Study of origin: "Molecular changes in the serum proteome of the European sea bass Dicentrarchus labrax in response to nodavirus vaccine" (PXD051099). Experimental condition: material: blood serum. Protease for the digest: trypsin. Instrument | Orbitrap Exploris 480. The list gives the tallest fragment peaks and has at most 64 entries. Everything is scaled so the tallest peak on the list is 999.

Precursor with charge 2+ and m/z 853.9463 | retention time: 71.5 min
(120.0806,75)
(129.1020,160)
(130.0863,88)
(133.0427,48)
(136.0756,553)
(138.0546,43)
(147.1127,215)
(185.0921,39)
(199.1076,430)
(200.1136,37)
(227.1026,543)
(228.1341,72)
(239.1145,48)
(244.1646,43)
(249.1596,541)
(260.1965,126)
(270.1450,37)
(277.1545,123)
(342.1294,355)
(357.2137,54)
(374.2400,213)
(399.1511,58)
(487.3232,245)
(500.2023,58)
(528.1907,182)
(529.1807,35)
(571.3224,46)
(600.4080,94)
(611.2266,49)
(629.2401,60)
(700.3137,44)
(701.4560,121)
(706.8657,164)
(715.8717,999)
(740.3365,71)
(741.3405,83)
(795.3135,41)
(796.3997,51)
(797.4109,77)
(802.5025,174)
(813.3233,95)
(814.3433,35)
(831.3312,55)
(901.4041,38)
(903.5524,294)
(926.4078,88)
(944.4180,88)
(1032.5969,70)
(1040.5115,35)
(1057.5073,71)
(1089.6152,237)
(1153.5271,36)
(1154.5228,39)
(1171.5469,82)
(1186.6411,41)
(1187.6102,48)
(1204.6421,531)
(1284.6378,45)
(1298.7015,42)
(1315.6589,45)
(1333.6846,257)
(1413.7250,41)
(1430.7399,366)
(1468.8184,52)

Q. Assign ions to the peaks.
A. {"147.1127": "y1 +K", "260.1965": "y2 +I", "374.2400": "y3 +N", "487.3232": "y4 +L", "600.4080": "y5 +I", "701.4560": "y6 +T", "802.5025": "y7 +T", "903.5524": "y8 +T", "1032.5969": "y9 +E", "1089.6152": "y10 +G", "1204.6421": "y11 +D", "1333.6846": "y12 +E", "1430.7399": "y13 +P", "715.8717": "y13^2", "797.4109": "y14^2 +Y", "277.1545": "b2 +LY", "129.1020": "y1-H2O", "130.0863": "y1-NH3", "357.2137": "y3-NH3", "1186.6411": "y11-H2O", "1187.6102": "y11-NH3", "706.8657": "y13-H2O^2", "249.1596": "a2", "199.1076": "internal PE-CO", "227.1026": "internal PE", "228.1341": "internal LN", "342.1294": "internal PED", "399.1511": "internal PEDG", "528.1907": "internal PEDGE", "629.2401": "internal PEDGET", "136.0756": "Imm-Y"}

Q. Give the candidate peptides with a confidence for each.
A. LYPEDGETTTILNIK (high)

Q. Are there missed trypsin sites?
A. It has none.